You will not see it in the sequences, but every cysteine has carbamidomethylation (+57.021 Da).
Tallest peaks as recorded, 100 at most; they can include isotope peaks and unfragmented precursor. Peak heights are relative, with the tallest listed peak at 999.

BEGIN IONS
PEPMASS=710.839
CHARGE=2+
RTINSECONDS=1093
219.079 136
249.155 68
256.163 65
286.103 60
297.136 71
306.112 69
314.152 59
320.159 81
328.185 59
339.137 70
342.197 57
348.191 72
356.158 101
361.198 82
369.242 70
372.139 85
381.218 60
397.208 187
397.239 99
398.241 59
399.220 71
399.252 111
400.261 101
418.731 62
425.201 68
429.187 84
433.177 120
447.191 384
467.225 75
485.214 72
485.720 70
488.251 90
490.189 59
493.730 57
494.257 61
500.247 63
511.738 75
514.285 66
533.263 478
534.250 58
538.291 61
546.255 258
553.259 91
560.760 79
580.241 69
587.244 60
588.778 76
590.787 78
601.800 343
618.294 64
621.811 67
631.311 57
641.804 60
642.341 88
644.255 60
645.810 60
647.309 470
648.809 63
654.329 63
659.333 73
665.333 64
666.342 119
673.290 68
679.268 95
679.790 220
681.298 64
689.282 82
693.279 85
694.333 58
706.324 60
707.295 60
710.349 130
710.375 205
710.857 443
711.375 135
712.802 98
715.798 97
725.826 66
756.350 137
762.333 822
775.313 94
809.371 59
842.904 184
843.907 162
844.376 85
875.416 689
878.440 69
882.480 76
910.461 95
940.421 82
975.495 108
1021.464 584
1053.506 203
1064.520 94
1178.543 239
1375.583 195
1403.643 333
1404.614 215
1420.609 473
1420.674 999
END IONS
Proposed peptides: {"SMLDVLDNPSSSR": "99%"}
Modifications: none; Calculated mass: 1419.6664 Da; Share of listed intensity explained: 27%; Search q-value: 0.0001; Taxon: Saccharomyces cerevisiae; Order taken from the database: S1-M2, L3-D4, P9-R13
Ions assigned:
219.079	b2
314.152	b3-H2O
328.185	int(LDV)
447.191	b4
533.263	y5
546.255	b5
601.800	y11++
647.309	y6
659.333	b6
756.350	b7-H2O
762.333	y7
875.416	y8

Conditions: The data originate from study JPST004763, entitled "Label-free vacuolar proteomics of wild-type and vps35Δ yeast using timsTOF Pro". Organism: Saccharomyces cerevisiae. Experimental condition: strain: BY4741; material: isolated vacuoles; genotype: vps35 deletion; time: stationary phase. The protease used was trypsin. For these measurements the instrument was timsTOF Pro.